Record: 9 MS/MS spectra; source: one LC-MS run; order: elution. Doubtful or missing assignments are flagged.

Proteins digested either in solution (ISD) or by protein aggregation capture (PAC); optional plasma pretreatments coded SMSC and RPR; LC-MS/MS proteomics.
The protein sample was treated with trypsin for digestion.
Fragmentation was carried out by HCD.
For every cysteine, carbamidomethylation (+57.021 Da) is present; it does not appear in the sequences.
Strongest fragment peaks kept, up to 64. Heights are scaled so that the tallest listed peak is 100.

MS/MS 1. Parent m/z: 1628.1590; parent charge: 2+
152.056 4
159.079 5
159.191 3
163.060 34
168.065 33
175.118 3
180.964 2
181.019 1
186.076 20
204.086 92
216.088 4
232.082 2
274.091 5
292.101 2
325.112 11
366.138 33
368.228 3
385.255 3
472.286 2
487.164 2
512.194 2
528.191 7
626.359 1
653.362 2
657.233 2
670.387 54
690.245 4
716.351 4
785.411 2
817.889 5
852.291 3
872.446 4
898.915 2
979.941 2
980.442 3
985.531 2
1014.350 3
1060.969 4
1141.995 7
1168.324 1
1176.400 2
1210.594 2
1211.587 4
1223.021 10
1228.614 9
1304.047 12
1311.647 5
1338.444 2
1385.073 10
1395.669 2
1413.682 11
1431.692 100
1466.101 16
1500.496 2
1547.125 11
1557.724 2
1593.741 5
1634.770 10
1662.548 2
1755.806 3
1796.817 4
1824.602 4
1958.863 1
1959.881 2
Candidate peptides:
1. ENISDPTSPLR with an N-glycan of about 2027 Da, composition not settled (0.90)
Fragment assignments: 168.065 = ox HexNAc-2H2O, 175.118 = y1, 186.076 = ox HexNAc-H2O, 204.086 = ox HexNAc, 366.138 = ox HexHexNAc, 368.228 = y3-NH3, 385.255 = y3, 472.286 = y4, 528.191 = ox Hex2HexNAc, 653.362 = y6-NH3, 670.387 = y6, 716.351 = Y1 2+, 785.411 = y7, 817.889 = Y2 2+, 872.446 = y8, 898.915 = Y3 2+, 979.941 = Y4 2+, 980.442 = Y4 2+ 13C, 985.531 = y9, 1060.969 = Y5 2+, 1228.614 = Y0, 1431.692 = Y1, 1634.770 = Y2, 1796.817 = Y3, 1958.863 = Y4, 1959.881 = Y4 13C

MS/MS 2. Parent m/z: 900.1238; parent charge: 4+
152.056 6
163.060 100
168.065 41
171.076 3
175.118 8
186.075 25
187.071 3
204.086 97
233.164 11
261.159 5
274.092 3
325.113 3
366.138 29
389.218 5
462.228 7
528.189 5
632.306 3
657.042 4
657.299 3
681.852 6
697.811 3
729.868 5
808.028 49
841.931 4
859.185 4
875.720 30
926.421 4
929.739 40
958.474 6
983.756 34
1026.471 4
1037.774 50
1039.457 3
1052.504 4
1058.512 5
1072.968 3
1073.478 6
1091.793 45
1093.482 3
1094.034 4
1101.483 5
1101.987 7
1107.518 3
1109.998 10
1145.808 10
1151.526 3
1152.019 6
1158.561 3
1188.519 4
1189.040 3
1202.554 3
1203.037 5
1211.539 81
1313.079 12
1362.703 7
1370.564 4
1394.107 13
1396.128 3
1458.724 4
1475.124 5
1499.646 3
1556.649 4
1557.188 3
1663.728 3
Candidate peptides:
1. FLQQDKYECHFFN(HexNAc2Hex6)GTER (0.90)
Chemical formula: C151H225N29O70S | Precursor mass error: +0.1 ppm | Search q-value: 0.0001
Fragment assignments: 168.065 = ox HexNAc-2H2O, 175.118 = y1, 186.075 = ox HexNAc-H2O, 204.086 = ox HexNAc, 233.164 = a2, 261.159 = b2, 366.138 = ox HexHexNAc, 389.218 = b3, 462.228 = y4, 528.189 = ox Hex2HexNAc, 632.306 = b5, 657.042 = Y2 4+, 657.299 = Y2 4+ 13C, 808.028 = Y1 3+, 875.720 = Y2 3+, 929.739 = Y3 3+, 983.756 = Y4 3+, 1037.774 = Y5 3+, 1052.504 = b8, 1109.998 = Y0 2+, 1211.539 = Y1 2+, 1313.079 = Y2 2+, 1394.107 = Y3 2+, 1475.124 = Y4 2+

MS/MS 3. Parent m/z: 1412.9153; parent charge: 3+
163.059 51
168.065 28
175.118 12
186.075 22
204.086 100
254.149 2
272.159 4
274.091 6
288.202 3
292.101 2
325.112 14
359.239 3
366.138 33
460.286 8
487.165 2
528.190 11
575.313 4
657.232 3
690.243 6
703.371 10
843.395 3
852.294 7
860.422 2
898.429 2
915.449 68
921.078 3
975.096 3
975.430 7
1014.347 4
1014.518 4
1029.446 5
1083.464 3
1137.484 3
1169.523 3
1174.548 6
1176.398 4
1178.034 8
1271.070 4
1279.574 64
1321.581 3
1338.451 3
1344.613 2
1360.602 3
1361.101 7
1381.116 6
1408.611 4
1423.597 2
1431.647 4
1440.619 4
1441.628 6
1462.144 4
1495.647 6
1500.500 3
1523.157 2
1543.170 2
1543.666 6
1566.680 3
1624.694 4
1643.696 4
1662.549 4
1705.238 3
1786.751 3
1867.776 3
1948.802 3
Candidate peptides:
1. GLTFQQNASSM(ox)CVPDQDTAIR, glycosylated (about 1882 Da of glycan, composition uncertain) (0.90)
Fragment assignments: 168.065 = ox HexNAc-2H2O, 175.118 = y1, 186.075 = ox HexNAc-H2O, 204.086 = ox HexNAc, 254.149 = b3-H2O, 272.159 = b3, 274.091 = ox NeuAc-H2O, 288.202 = y2, 292.101 = ox NeuAc, 359.239 = y3, 366.138 = ox HexHexNAc, 460.286 = y4, 528.190 = ox Hex2HexNAc, 575.313 = y5, 657.232 = ox HexHexNAcNeuAc, 703.371 = y6, 843.395 = b8-NH3, 860.422 = b8, 898.429 = y8-NH3, 915.449 = y8, 921.078 = Y2 3+, 975.096 = Y3 3+, 975.430 = Y3 3+ 13C, 1014.518 = y9, 1174.548 = y10, 1178.034 = Y0 2+, 1279.574 = Y1 2+, 1321.581 = y11, 1344.613 = y12-CH4SO, 1381.116 = Y2 2+, 1408.611 = y12, 1423.597 = b13-NH3, 1431.647 = y13-CH4SO, 1440.619 = b13, 1441.628 = b13 13C, 1462.144 = Y3 2+, 1495.647 = y13, 1543.170 = Y4 2+, 1543.666 = Y4 2+ 13C, 1566.680 = y14

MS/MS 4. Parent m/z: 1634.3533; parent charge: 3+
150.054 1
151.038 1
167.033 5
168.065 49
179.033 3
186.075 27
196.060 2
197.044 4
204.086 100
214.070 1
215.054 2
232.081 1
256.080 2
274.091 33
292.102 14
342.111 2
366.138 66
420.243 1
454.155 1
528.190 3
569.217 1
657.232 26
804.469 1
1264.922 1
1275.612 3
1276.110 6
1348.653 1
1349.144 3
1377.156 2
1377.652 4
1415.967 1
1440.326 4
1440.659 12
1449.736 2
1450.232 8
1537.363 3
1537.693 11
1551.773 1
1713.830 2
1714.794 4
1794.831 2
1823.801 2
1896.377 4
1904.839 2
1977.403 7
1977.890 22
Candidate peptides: no reliable match

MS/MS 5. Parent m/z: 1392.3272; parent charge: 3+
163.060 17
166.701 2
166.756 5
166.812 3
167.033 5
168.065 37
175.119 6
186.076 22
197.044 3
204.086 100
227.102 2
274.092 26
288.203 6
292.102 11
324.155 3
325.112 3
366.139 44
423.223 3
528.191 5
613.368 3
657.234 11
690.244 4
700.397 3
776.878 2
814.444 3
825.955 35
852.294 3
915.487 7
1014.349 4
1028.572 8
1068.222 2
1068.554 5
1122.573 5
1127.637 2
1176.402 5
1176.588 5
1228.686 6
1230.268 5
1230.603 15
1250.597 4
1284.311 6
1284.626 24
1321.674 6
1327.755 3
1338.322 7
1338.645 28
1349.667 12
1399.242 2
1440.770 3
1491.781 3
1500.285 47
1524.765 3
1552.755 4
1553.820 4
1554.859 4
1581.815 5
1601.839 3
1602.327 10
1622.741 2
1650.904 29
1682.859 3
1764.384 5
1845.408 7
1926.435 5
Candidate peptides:
1. RSNYTPITNVPPEVTVLTNSPVELR plus an N-glycan near 1378 Da; its composition is open (0.90)
Fragment assignments: 168.065 = ox HexNAc-2H2O, 175.119 = y1, 186.076 = ox HexNAc-H2O, 204.086 = ox HexNAc, 227.102 = internal-PE, 288.203 = y2, 324.155 = internal-PPE, 366.139 = ox HexHexNAc, 423.223 = internal-VPPE, 528.191 = ox Hex2HexNAc, 613.368 = y5, 700.397 = y6, 814.444 = y7, 825.955 = y15 2+, 915.487 = y8, 1028.572 = y9, 1068.222 = Y2 3+, 1068.554 = Y2 3+ 13C, 1127.637 = y10, 1228.686 = y11, 1230.268 = Y5 3+, 1230.603 = Y5 3+ 13C, 1327.755 = y12, 1500.285 = Y1 2+, 1650.904 = y15, 1682.859 = Y3 2+

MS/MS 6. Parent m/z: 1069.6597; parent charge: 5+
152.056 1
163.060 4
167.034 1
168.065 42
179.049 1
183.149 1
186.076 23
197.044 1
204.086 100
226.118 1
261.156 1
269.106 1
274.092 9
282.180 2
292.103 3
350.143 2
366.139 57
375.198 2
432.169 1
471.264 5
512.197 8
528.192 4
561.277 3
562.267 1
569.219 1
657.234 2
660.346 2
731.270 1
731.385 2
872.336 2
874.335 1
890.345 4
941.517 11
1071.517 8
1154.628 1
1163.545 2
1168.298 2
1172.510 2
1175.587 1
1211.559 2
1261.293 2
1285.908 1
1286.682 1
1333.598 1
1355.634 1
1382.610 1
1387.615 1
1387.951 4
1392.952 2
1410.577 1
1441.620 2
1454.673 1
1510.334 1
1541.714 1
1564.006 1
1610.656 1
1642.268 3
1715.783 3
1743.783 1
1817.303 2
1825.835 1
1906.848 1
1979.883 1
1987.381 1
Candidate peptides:
1. MHYDQSQPPYYN(HexNAc5Hex5Fuc1NeuAc1)VTAMNVPIAVWNGGK selected as M+1 (0.90)
Chemical formula: C226H344N42O102S2 | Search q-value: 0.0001
Fragment assignments: 168.065 = ox HexNAc-2H2O, 186.076 = ox HexNAc-H2O, 204.086 = ox HexNAc, 226.118 = internal-QP, 261.156 = y3, 269.106 = b2, 274.092 = ox NeuAc-H2O, 282.180 = internal-PIA, 292.103 = ox NeuAc, 366.139 = ox HexHexNAc, 375.198 = y4, 432.169 = b3, 471.264 = y9 2+, 512.197 = ox HexHexNAcFuc, 528.192 = ox Hex2HexNAc, 561.277 = y5, 657.234 = ox HexHexNAcNeuAc, 660.346 = y6, 731.385 = y7, 872.336 = b7-H2O, 890.345 = b7, 941.517 = y9, 1154.628 = y11, 1211.559 = Y2+Fuc 3+, 1410.577 = b11, 1642.268 = Y1 2+

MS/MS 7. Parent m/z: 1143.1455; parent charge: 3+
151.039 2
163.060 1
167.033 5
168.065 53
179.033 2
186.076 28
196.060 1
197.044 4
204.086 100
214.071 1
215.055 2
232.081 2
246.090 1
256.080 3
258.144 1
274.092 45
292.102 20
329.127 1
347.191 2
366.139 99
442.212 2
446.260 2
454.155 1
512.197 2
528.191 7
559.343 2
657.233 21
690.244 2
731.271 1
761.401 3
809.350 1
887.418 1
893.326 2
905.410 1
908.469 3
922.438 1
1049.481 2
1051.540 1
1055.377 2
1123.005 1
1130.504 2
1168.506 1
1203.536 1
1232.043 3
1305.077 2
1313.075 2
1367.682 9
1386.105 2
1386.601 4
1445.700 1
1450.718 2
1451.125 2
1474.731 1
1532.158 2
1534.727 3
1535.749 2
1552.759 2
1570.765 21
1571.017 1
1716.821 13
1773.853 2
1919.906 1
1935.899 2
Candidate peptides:
1. N(HexNAc4Hex5Fuc1NeuAc1)MTLFSDLVAEK (0.90)
Chemical formula: C139H227N19O77S | Precursor mass error: -0.2 ppm | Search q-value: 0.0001
Fragment assignments: 168.065 = ox HexNAc-2H2O, 186.076 = ox HexNAc-H2O, 204.086 = ox HexNAc, 246.090 = b2, 258.144 = y2-H2O, 274.092 = ox NeuAc-H2O, 292.102 = ox NeuAc, 329.127 = b3-H2O, 347.191 = y3, 366.139 = ox HexHexNAc, 442.212 = b4-H2O, 446.260 = y4, 512.197 = ox HexHexNAcFuc, 528.191 = ox Hex2HexNAc, 559.343 = y5, 657.233 = ox HexHexNAcNeuAc, 761.401 = y7, 809.350 = b7, 887.418 = Y2 2+, 905.410 = b8-NH3, 908.469 = y8, 922.438 = b8, 1049.481 = Y4 2+, 1130.504 = Y5 2+, 1367.682 = Y0, 1570.765 = Y1, 1716.821 = Y1+Fuc, 1773.853 = Y2, 1919.906 = Y2+Fuc, 1935.899 = Y3

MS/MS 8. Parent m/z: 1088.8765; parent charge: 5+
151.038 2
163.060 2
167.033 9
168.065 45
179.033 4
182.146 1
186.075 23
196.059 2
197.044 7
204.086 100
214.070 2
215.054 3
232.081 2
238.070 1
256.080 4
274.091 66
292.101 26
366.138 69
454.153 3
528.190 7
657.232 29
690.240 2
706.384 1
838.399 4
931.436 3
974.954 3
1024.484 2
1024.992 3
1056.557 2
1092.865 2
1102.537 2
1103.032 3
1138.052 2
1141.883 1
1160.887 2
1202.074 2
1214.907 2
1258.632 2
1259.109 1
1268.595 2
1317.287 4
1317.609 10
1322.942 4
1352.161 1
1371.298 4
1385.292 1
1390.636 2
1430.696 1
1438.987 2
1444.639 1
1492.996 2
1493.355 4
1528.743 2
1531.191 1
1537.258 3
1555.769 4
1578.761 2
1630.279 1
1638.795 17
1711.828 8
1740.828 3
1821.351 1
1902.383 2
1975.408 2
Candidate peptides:
1. VNGTWLQAGVVSWGEGCAQPNRPGIYTR with an N-glycan of about 2367 Da, composition not settled (0.90)
Fragment assignments: 168.065 = ox HexNAc-2H2O, 186.075 = ox HexNAc-H2O, 204.086 = ox HexNAc, 274.091 = ox NeuAc-H2O, 292.101 = ox NeuAc, 366.138 = ox HexHexNAc, 528.190 = ox Hex2HexNAc, 657.232 = ox HexHexNAcNeuAc, 706.384 = y6, 838.399 = y15 2+, 931.436 = y16 2+, 974.954 = y17 2+, 1024.484 = y18 2+, 1024.992 = y18 2+ 13C, 1056.557 = y9-NH3, 1092.865 = Y1 3+, 1102.537 = y20 2+, 1103.032 = y20 2+ 13C, 1138.052 = y21 2+, 1202.074 = y22 2+, 1258.632 = y23 2+, 1268.595 = Y4 3+, 1430.696 = y26 2+, 1537.258 = Y0 2+, 1638.795 = Y1 2+, 1821.351 = Y3 2+, 1902.383 = Y4 2+

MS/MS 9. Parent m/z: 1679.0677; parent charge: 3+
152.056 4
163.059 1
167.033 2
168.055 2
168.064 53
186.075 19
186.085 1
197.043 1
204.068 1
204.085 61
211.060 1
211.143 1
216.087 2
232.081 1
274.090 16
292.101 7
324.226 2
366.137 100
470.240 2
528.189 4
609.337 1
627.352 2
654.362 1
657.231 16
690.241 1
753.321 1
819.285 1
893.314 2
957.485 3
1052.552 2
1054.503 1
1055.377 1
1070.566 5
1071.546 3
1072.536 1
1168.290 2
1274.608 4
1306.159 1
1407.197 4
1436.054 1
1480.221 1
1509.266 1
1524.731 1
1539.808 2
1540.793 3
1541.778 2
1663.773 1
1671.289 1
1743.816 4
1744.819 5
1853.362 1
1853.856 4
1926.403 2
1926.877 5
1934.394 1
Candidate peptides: none found